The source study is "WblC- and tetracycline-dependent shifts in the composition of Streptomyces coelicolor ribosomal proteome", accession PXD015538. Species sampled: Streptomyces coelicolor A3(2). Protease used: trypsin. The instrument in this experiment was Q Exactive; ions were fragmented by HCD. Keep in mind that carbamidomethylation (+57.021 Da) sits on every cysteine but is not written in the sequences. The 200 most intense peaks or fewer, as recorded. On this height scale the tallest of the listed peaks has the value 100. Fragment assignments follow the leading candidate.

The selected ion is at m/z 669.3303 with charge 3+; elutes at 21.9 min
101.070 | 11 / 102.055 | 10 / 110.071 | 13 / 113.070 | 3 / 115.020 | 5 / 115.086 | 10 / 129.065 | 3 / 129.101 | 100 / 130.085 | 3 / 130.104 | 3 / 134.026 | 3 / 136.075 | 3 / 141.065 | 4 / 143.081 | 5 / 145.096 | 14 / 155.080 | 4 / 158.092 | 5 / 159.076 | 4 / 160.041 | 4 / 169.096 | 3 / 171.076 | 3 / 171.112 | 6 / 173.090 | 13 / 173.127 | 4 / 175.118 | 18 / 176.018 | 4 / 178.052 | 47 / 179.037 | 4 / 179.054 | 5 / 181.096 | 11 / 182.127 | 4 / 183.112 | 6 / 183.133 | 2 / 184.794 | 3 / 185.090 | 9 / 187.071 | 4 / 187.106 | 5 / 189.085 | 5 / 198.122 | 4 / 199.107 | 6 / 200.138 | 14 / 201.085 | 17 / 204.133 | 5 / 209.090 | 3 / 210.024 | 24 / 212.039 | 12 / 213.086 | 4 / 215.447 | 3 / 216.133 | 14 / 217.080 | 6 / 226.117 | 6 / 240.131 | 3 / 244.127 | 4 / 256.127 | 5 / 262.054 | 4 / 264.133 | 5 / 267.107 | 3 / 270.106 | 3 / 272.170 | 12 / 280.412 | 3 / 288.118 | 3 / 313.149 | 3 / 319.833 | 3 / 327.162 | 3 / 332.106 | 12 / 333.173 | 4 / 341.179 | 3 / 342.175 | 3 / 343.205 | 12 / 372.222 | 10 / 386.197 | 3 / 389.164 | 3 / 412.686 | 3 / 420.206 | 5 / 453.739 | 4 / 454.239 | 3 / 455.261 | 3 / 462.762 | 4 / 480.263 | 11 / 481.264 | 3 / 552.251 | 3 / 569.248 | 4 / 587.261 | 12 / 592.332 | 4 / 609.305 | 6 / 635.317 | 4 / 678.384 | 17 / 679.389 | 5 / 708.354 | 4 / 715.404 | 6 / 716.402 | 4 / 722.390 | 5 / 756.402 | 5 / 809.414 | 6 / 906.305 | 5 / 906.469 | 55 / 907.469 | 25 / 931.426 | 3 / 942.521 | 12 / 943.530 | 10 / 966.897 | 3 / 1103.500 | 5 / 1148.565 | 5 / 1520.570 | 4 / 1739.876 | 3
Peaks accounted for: 175.118 y1 | 272.170 y2 | 343.205 y3 | 480.263 y4 | 609.305 y5 | 722.390 y6 | 809.414 y7 | 906.469 y8 | 453.739 y8++ | 1148.565 y10 | 173.090 b2 | 158.092 y1-NH3 | 155.080 b2-H2O | 145.096 a2 | 270.106 int(ATD-H2O) | 288.118 int(ATD) | 313.149 int(QPS) | 342.175 int(VNQ) | 389.164 int(TATD) | 587.261 int(PTTATD) | 101.070 immonium Q | 102.055 immonium E | 110.071 immonium H | 454.239 y8++ isotope | 481.264 y4 isotope | 907.469 y8 isotope
Best hit: TAPTTATDVNQPSLEHAPR 99%
PTMs: none
Precursor error: -8.7 ppm
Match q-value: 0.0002
From protein: Sugar ABC transporter integral membrane protein (SCO4888, Q9AK38)
Taxon: Streptomyces coelicolor
Residues the ladder does not order: T1-A2, P3-V9, N10-Q11